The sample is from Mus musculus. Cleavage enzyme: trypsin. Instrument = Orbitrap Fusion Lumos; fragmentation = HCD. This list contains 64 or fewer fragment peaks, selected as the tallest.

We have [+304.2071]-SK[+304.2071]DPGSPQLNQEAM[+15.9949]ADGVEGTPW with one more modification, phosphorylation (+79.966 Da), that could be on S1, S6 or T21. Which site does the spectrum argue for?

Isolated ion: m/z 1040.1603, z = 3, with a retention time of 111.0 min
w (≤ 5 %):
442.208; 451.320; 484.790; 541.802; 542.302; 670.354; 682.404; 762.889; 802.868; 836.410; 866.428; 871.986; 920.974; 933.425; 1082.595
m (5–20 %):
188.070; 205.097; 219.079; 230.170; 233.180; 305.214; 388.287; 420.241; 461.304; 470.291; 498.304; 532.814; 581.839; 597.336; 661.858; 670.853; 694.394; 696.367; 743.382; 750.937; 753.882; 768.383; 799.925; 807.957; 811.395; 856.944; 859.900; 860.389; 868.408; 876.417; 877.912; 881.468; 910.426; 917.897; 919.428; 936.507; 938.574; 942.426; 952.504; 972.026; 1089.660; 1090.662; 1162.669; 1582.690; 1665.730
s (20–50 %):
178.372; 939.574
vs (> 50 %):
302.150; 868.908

Site assignment: S6 ([+304.2071]-SK[+304.2071]DPGS[+79.9663]PQLNQEAM[+15.9949]ADGVEGTPW). Localization to S6 is in line with b3(2+) at 470.291 and b3 at 939.574; localization to S1 is not. Modification at S6 explains b8(2+) at 743.382, b9(2+) at 799.925 and b10(2+) at 856.944; modification at T21 does not.

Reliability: confident
Fragment ions:
mz,ion
302.150,y2
939.574,b3
305.214,intact tag
470.291,b3(2+)
581.839,b6-H3PO4(2+)
1162.669,b6-H3PO4
205.097,y1
694.394,b8-H3PO4(2+)
750.937,b9-H3PO4(2+)
807.957,b10-H3PO4(2+)
936.507,b12-H3PO4(2+)
799.925,b9(2+)
743.382,b8(2+)
670.853,b7-H2O(2+) M+1
856.944,b10(2+)
219.079,int AM[+15.9949]
972.026,b13-H3PO4(2+)
442.208,y4-H2O
670.354,b7-H2O(2+)
871.986,b11-H3PO4(2+)
920.974,b11(2+)